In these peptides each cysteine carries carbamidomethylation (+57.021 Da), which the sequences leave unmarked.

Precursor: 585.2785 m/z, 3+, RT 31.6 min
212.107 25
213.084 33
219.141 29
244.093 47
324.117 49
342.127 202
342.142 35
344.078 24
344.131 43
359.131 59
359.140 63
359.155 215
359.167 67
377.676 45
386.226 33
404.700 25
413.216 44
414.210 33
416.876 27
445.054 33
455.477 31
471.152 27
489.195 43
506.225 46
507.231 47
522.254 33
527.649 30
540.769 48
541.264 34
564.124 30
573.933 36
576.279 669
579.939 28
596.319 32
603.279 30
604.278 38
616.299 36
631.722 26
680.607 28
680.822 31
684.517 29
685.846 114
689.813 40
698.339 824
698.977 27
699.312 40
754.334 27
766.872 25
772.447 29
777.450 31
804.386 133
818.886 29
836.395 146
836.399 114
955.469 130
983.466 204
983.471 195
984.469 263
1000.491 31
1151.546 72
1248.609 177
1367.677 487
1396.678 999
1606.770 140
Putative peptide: RPATSADHFPAPFPNE 0.90
PTMs: none | Precursor mass error: -4.7 ppm | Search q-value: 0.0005 | Source protein: Cytochrome c1 (CCNA_00507, A0A0H3C704) | Protein positions: 116-131 | Organism: Caulobacter vibrioides | Neutral mass: 1752.814 Da
Fragment annotation: 359.16 [y3], 506.23 [y4], 603.28 [y5], 836.40 [b8], 983.47 [b9], 540.77 [b10++], 1151.55 [b11], 576.28 [b11++], 1248.61 [b12], 698.34 [b13++], 1606.77 [b15], 244.09 [y2-H2O], 342.13 [y3-NH3], 489.20 [y4-NH3], 754.33 [y7-NH3], 616.30 [b12-NH3++], 955.47 [a9], 413.22 [int. FPAP]

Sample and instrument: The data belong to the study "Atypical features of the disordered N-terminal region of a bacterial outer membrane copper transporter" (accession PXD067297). The sample was obtained from Caulobacter vibrioides NA1000. Experimental condition: strain: NA1000; medium: PYE. Protease: trypsin. What were the spectra measured on? timsTOF Pro.